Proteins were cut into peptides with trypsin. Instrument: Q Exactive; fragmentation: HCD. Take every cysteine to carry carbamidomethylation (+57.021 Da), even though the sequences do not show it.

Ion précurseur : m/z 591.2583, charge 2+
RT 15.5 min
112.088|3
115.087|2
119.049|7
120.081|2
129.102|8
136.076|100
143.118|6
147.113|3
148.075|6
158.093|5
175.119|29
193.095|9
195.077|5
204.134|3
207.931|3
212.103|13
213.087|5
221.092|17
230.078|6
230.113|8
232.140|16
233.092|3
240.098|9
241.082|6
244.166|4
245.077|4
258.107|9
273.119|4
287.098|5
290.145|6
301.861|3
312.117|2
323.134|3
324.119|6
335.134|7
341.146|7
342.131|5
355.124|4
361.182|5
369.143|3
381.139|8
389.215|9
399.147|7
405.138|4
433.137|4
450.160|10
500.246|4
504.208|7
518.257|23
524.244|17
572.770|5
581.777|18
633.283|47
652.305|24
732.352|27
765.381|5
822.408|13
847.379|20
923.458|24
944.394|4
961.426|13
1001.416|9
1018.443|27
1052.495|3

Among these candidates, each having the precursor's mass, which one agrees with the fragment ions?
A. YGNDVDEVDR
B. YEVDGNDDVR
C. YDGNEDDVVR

Answer: A
Matching b and y ions: 12 for A, 3 for B and 4 for C.

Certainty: 0.99
Explained peaks: y1 175.119, y2 290.145, y3 389.215, y4 518.257, y5 633.283, y6 732.352, y7 847.379, y8 961.426, y9 1018.443, b2 221.092, b3 335.134, b4 450.160, y1-NH3 158.093, y2-NH3 273.119, y4-H2O 500.246, y8-NH3 944.394, y9-NH3 1001.416, b4-NH3 433.137, a2 193.095, ND internal 230.078, DE internal 245.077, GND internal 287.098, Imm-R-NH3 112.088, Imm-Y 136.076